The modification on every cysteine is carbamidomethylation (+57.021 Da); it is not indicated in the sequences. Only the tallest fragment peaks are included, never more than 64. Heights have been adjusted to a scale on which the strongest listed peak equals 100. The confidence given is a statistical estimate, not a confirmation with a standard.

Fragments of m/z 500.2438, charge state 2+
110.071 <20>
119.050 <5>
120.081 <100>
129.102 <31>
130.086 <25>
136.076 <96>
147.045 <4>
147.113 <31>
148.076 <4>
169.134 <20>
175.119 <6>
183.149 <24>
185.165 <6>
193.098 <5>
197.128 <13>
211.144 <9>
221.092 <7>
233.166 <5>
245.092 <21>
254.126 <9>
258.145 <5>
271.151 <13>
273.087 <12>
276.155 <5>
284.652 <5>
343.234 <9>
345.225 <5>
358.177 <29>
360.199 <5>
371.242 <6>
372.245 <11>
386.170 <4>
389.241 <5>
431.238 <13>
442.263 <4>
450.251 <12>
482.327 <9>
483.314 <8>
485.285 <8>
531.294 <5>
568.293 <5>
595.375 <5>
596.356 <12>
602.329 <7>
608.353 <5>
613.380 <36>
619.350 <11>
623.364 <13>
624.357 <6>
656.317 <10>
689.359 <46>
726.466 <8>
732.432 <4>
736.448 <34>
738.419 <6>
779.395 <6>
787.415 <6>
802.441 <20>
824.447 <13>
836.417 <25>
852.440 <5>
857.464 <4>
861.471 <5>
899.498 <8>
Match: YGENFIEK, confident, 99%
Chemical formula: C46H66N10O15
Theoretical neutral mass: 998.4709 Da
Order not fixed by the main ion series: E3-F5
Marked peaks: 120.081: F immonium, 129.102: y1-H2O, 130.086: y1-NH3, 136.076: Y immonium, 147.113: y1, 193.098: a2, 221.092: b2, 258.145: y2-H2O, 276.155: y2, 389.241: y3, 779.395: y6, 836.417: y7
Probable co-eluting peptide: VPISAADVAR/2 at m/z 499.79, with 175.119: y1, 197.128: b2, 345.225: y3, 602.329: y6, 689.359: y7, 802.441: y8, 824.447: b9, 899.498: y9

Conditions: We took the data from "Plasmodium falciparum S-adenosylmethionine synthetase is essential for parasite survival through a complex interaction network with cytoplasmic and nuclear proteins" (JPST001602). Experimental condition: organism: Plasmodium falciparum; strain: NF54; extract: streptavidin pull-down of biotinylated proteins; method: nanoLC-MS/MS Orbitrap Exploris 480 DDA positive mode. The proteins had been digested by trypsin. Fragmented by HCD.